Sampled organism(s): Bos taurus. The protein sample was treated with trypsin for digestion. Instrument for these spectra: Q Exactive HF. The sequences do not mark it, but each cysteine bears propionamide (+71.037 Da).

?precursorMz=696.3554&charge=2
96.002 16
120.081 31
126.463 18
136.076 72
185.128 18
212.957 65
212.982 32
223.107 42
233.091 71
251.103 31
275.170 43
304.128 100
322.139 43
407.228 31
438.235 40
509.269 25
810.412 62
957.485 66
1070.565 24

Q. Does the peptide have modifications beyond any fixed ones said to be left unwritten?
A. No.

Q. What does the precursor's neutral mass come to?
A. The neutral mass is 1390.696 Da, from (m/z − 1.00728) × 2.

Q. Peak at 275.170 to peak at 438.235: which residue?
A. The gap is 163.065, which matches tyrosine (Y), residue mass 163.063.

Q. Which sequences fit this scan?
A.
* YSALFLGMAYGAK	99%

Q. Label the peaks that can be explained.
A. b3-18 at 304.128, imm. Y at 136.076, b2-18 at 233.091, y9 at 957.485, y8 at 810.412, y3 at 275.170, b3 at 322.139, a2 at 223.107, y4 at 438.235, imm. F at 120.081, b2 at 251.103, y5 at 509.269, y10 at 1070.565, internal-AL at 185.128

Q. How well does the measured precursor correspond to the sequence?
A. m/z calculated: 696.3550. Resulting error: +0.5 ppm.

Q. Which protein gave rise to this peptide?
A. ATP synthase F(0) complex subunit e, mitochondrial (ATP5ME, Q00361), residues 16 to 28 (not unique: other genes encoding it, 1).